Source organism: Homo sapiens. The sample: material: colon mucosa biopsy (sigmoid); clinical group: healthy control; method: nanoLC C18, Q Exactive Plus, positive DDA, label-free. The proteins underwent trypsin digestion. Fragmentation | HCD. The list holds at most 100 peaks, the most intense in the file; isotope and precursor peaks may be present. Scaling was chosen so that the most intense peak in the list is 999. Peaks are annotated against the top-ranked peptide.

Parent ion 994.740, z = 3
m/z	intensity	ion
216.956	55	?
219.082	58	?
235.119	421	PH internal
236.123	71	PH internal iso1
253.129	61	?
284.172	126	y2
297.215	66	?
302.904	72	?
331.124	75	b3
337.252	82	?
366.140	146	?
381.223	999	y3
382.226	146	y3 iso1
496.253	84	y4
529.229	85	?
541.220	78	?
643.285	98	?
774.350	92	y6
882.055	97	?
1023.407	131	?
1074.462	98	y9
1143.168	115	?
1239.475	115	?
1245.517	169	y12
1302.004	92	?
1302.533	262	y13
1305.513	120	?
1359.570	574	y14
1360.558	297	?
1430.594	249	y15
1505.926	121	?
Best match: TDNAGDQHGGGGGGGGGAGAAGGGGGGENYDDPHK selected as M+1
ID confidence: strong
Mods: none
Molecular formula: C116H169N43O51
Calculated mass: 2980.1953 Da
Bond coverage: 10 of 34
Protein match: Heterogeneous nuclear ribonucleoprotein L (HNRNPL, P14866)